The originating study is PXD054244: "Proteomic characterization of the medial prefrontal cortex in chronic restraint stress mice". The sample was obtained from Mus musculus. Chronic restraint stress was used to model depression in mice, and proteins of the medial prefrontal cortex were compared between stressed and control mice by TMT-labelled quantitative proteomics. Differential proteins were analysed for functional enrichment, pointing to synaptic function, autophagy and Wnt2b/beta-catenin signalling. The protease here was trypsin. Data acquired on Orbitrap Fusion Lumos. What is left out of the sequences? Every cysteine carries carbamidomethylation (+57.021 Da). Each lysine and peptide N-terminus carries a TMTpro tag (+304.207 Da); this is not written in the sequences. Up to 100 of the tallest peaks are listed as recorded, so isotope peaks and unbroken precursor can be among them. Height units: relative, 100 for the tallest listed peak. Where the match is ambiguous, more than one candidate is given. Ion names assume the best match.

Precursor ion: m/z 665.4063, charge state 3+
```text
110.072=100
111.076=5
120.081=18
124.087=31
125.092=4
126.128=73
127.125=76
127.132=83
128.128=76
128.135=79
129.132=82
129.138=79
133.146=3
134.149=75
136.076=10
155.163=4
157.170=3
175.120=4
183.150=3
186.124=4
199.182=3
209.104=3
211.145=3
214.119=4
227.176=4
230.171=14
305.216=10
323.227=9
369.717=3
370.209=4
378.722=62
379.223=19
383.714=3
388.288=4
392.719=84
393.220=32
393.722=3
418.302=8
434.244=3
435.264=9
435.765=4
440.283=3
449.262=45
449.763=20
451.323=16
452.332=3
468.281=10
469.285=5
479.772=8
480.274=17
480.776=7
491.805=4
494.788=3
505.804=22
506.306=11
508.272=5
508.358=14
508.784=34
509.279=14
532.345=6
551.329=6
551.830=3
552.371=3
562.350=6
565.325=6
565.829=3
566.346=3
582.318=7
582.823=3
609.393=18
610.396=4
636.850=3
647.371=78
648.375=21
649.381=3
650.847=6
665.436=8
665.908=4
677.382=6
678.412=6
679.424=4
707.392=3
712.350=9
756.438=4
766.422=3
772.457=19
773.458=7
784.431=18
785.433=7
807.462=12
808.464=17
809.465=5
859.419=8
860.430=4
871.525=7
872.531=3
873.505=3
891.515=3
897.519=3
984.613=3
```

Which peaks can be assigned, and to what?
y1 +K 451.323; y3 +TG 609.393; y4 +Y 772.457; y5 +V 871.525; y6 +L 984.613; b1 +I 418.302; b2 +N 532.345; b3 +D 647.371; b4 +H 784.431; b4++ 392.719; b5 +L 897.519; b5++ 449.262; b6++ +L 505.804; b7++ +L 562.350; b4-H2O 766.422; b4-H2O++ 383.714; a4 756.438; int. LL-CO 199.182; int. LL 227.176; imm(H) 110.072; imm(Y) 136.076; tag ion 305.216; reporter ion 126.128; reporter ion 127.125; reporter ion 127.132; reporter ion 128.128; reporter ion 128.135; reporter ion 129.132; reporter ion 129.138; reporter ion 133.146; reporter ion 134.149; imm(H) isotope 111.076; b4++ isotope 393.220; b4++ 2nd isotope 393.722; b5++ isotope 449.763; b6++ isotope 506.306; y3 isotope 610.396; b3 isotope 648.375; b3 2nd isotope 649.381; y4 isotope 773.458; b4 isotope 785.433; y5 isotope 872.531

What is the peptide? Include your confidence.
1. INDHLLLVYTGK (confidence 98%)